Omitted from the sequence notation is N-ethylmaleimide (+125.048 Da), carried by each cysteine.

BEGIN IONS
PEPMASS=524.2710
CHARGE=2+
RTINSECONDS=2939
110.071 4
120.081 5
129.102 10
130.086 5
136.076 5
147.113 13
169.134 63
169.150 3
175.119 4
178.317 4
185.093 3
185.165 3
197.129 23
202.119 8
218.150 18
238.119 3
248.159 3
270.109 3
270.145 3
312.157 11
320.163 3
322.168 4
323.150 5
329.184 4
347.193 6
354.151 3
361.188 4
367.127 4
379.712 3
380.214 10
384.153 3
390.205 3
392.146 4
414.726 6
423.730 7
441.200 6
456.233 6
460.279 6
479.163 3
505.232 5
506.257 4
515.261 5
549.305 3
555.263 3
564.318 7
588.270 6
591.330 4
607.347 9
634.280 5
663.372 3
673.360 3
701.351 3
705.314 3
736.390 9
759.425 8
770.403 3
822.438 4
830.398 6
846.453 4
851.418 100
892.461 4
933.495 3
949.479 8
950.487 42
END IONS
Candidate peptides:
#1 PVDEFLEAK 0.99
Elemental formula: C48H74N10O16; Error: -0.9 ppm; Share of listed intensity explained: 67%; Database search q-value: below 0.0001; Neutral mass: 1046.527 Da; Order not shown by the fragments: none
Annotated peaks: 851.418 [y7], 169.134 [a2], 950.487 [y8], 197.129 [b2], 218.150 [y2], 147.113 [y1], 312.157 [b3], 129.102 [y1-H2O], 607.347 [y5], 736.390 [y6], 441.200 [b4], 347.193 [y3], 460.279 [y4], 830.398 [b7], 588.270 [b5], 505.232 [DEFL internal], 130.086 [y1-NH3], 120.081 [F immonium], 392.146 [DEF internal], 329.184 [y3-H2O], 701.351 [b6], 673.360 [a6], 390.205 [EFL internal]

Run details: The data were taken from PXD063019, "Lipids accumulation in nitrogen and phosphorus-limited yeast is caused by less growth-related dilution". Organisms in this study: Yarrowia lipolytica and Rhodotorula toruloides. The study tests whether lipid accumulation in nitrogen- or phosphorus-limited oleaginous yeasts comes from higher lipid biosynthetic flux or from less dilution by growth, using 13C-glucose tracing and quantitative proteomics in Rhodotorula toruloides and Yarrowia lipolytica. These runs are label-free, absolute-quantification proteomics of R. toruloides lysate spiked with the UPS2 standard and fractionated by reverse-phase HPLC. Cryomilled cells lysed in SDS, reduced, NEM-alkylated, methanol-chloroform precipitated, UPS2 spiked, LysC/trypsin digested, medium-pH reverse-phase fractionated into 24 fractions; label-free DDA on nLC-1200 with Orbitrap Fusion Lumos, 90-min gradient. The sample: strain: IFO0880; material: cells; method: label-free data-dependent acquisition, Orbitrap Fusion Lumos. The proteins underwent trypsin digestion. How were the ions fragmented? By HCD.